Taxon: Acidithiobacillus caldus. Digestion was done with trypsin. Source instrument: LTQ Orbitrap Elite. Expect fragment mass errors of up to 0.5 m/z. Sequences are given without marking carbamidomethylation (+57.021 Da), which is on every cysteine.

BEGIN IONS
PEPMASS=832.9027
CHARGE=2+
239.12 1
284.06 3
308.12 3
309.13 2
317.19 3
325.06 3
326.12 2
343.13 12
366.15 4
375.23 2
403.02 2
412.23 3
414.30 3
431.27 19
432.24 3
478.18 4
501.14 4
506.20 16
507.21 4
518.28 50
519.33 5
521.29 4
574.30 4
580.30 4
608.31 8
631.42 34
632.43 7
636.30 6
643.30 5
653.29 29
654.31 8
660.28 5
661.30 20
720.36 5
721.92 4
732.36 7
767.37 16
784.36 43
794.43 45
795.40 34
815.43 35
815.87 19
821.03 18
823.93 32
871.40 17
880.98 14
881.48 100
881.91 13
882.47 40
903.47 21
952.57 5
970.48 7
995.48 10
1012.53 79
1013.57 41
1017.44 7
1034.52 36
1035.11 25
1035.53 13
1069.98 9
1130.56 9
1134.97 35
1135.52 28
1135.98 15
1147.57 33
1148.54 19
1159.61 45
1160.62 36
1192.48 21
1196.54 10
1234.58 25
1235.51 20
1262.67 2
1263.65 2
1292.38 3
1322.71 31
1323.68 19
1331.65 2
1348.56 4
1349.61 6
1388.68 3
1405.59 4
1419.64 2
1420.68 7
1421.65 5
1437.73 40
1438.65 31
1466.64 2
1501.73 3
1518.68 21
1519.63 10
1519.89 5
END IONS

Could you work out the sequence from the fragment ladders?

Precursor neutral mass is 1663.791 Da (m/z 832.9027, charge state 2+).

y series, read from the C-terminus, starting from water plus a proton (19.018):
y? 317.19: +298.17 = a stretch of undetermined residues
y? 431.27: +114.08 = N
y? 518.28: +87.01 = S
y? 631.42: +113.14 = L/I
y? 794.43: +163.01 = Y
y? 881.48: +87.05 = S
y? 1012.53: +131.05 = M
y? 1159.61: +147.08 = F
y? 1322.71: +163.10 = Y
y? 1437.73: +115.02 = D
Last y ion to whole peptide (MH+): 227.07 = maybe A + R, or K/Q + V, or L/I + N; order not shown

b-ion ladder, read starting at the N-terminus, from a single proton (1.007):
b? 343.13: +342.12 = maybe R + W; order not shown
b? 506.20: +163.07 = Y
b? 653.29: +147.09 = F
b? 784.36: +131.07 = M
b? 871.40: +87.04 = S
b? 1034.52: +163.12 = Y
b? 1147.57: +113.05 = L/I
b? 1234.58: +87.01 = S
b? 1348.56: +113.98 = N
b? 1405.59: +57.03 = G
b? 1518.68: +113.09 = L/I
Last b ion to MH+ minus water: 128.11 = K/Q

Result: (227.07 Da)DYFMSYLSNGL(K/Q), incomplete where a mass is shown. L = Leu or Ile.

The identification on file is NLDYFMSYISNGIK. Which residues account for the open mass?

NL weighs 227.127, for the gap of 227.07.
Total: 1663.792 Da calculated, 1663.791 Da from the precursor.

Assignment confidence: 99%
Explained peaks: y3 (317.19); y4 (431.27); y5 (518.28); y6 (631.42); y7 (794.43); y8 (881.48); y9 (1012.53); y10 (1159.61); y10++ (580.30); y11 (1322.71); y12 (1437.73); b3 (343.13); b4 (506.20); b5 (653.29); b6 (784.36); b7 (871.40); b8 (1034.52); b9 (1147.57); b10 (1234.58); b11 (1348.56); b12 (1405.59); b13 (1518.68); y4-NH3 (414.30); y9-NH3 (995.48); y12-H2O (1419.64); y12-NH3 (1420.68); b3-H2O (325.06); b3-NH3 (326.12); b5-NH3 (636.30); b6-NH3 (767.37); b8-NH3 (1017.44); b9-NH3 (1130.56); b11-NH3 (1331.65); b12-NH3 (1388.68); b13-NH3 (1501.73); a4 (478.18); prec-H2O++ (823.93); y4 13C (432.24); b4 13C (507.21); y5 13C (519.33); y6 13C (632.43); b5 13C (654.31); y9 13C (1013.57); b9 13C (1148.54); y10 13C (1160.62); b10 13C (1235.51); y11 13C (1323.68); y12-NH3 13C (1421.65); y12 13C (1438.65); b13 13C (1519.63)